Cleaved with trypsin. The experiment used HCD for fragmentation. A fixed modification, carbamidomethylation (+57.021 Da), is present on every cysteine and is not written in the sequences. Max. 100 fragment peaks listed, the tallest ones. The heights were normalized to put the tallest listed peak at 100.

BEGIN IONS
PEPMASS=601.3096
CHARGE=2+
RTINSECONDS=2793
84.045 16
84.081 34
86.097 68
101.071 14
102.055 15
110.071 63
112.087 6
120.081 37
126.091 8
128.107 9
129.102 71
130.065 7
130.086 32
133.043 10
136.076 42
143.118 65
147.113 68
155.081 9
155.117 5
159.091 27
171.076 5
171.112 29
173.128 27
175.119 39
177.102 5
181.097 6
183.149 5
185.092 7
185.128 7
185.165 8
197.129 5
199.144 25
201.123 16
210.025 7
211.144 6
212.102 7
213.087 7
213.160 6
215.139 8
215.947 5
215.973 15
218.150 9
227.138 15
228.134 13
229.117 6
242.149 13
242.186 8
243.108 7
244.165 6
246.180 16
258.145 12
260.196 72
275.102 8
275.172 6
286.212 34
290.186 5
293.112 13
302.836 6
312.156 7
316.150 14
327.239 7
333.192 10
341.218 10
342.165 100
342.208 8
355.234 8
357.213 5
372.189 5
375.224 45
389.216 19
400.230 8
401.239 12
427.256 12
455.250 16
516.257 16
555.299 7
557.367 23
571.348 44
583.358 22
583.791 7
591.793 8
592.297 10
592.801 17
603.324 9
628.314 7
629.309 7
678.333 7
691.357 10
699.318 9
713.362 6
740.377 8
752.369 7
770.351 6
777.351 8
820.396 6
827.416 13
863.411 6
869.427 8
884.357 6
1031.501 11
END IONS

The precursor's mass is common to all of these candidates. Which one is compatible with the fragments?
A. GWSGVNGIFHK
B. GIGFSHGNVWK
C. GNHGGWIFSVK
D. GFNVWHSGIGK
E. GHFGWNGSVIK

B. Matches (b and y ions) = 1 for A, 11 for B, 2 for C, 1 for D and 2 for E.

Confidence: 0.99
Identified fragments:
mz,ion
147.11,y1
333.19,y2
603.32,y5
740.38,y6
827.42,y7
1031.50,y9
516.26,y9^2
171.11,b2
228.13,b3
770.35,b8
869.43,b9
129.10,y1-18
130.09,y1-17
143.12,a2
592.30,precursor-18^2
592.80,precursor-17^2
84.08,immonium K-17
86.10,immonium L/I
110.07,immonium H
120.08,immonium F
159.09,immonium W